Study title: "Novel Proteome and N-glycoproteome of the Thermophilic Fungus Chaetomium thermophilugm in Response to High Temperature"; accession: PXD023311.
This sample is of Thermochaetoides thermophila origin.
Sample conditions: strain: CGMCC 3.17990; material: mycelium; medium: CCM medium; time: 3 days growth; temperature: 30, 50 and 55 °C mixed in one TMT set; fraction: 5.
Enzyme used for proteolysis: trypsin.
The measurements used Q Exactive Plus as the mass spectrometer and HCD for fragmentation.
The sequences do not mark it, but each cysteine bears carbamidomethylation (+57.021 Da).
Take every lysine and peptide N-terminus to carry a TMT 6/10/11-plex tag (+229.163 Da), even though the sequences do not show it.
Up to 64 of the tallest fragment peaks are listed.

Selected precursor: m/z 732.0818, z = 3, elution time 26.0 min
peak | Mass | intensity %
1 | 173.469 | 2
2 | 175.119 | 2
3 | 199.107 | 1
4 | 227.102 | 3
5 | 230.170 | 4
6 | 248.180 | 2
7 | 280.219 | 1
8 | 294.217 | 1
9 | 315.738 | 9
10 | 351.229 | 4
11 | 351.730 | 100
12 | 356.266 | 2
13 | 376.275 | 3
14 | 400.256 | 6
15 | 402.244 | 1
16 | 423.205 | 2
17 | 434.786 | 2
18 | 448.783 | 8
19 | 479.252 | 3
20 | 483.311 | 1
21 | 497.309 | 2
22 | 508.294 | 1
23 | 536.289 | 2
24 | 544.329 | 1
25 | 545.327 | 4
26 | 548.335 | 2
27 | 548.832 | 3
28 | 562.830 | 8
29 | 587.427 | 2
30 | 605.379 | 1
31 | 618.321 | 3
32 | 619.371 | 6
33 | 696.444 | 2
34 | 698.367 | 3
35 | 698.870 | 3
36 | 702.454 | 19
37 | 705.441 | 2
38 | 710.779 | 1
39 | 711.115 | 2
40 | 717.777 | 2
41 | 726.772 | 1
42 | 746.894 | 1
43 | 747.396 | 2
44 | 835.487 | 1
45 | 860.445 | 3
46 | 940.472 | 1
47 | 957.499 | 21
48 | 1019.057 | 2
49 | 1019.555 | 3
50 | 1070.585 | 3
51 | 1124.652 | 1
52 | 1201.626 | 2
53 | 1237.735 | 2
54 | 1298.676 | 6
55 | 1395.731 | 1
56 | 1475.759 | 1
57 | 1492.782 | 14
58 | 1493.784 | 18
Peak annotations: b2(2+) at 351.730, y8 at 957.499, b2 at 702.454, y13+i at 1493.784, y13 at 1492.782, b6(2+) at 562.830, b4(2+) at 448.783, b3(2+) at 400.256, b7(2+) at 619.371, y11 at 1298.676, tag ion at 230.170, y12(2+)+i at 698.870, y7 at 860.445, y9 at 1070.585, y12(2+) at 698.367, y5 at 618.321, PE internal at 227.102, y8(2+) at 479.252, y13(2+)+i at 747.396, y1 at 175.119, PPPML internal at 536.289, b5(2+) at 497.309, PPPM internal at 423.205, y10 at 1201.626, b7 at 1237.735, b1 at 587.427, y3 at 402.244, b6 at 1124.652, y12 at 1395.731, y13(2+) at 746.894, b1(2+) at 294.217, PE-28 internal at 199.107, y13-17 at 1475.759, y8-17 at 940.472
First choice: KDPPPMLPELSELNR
Reliability: very strong, 99%
Theoretical neutral mass: 2193.2233 Da | Intensity explained: 82% | Protein match: Uncharacterized protein (CTHT_0013260, G0S1E0) | Location: 188-202 | Precursor neutral mass: 2193.224 Da | Order taken from the database: E9-L10, S11-E12, L13-N14